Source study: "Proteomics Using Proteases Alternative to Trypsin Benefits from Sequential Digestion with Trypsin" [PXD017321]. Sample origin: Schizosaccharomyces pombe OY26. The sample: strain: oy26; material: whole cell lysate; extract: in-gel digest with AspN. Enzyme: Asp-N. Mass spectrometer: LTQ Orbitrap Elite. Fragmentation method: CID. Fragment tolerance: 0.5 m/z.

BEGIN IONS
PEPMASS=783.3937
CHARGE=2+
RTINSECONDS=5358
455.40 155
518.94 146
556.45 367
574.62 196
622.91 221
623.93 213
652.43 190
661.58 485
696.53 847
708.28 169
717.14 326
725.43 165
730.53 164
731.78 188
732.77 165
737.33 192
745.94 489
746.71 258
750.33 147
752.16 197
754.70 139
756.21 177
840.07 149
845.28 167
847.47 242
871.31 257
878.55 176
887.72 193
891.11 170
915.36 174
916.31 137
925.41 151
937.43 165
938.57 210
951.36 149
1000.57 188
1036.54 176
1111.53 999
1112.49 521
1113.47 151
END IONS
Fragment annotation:
1111.53 → y(10)
556.45 → y(10)^2+
661.58 → y(12)^2+ +PI
455.40 → b(4)
696.53 → b(12)^2+
745.94 → b(13)^2+ +V
871.31 → b(8)-18
1112.49 → y(10) 13C
Shortlist: {"DEPIPSLHHAFFVG": "confident"}
Calculated monoisotopic mass: 1564.7674 Da
Precursor mass error: +3.5 ppm
Backbone bonds with an ion: 4 of 13
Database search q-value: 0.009
Source protein: L-2-aminoadipate reductase (lys1, P40976)
Location: 567-580
Protein's organism: Schizosaccharomyces pombe
Observed mass: 1564.773 Da
Order not fixed by the main ion series: D1-E2, P3-I4, P5-F12